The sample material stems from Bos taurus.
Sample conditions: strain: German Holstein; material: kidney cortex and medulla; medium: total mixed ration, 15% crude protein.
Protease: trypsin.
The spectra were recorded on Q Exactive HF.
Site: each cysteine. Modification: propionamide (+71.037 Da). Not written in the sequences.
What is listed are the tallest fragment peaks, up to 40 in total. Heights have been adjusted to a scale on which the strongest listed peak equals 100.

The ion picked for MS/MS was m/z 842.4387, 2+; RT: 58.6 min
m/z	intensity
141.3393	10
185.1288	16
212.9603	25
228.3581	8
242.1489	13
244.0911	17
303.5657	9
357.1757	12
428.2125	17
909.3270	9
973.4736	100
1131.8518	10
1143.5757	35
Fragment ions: 973.4736 is y8, 1143.5757 is y10 +GI, 185.1288 is b2 +AL, 428.2125 is b4 +DQ, 242.1489 is internal QL, 244.0911 is internal DQ, 357.1757 is internal LDQ
Candidates, best first:
- ALDQLGIPVYNHTDK: strong
Modified residues: none
Molecular formula: C75H118N20O24
Bond coverage: 4 of 14
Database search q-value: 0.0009
Precursor neutral mass: 1682.863 Da
Residues the ladder does not order: A1-L2, D3-Q4, G6-I7, P8-K15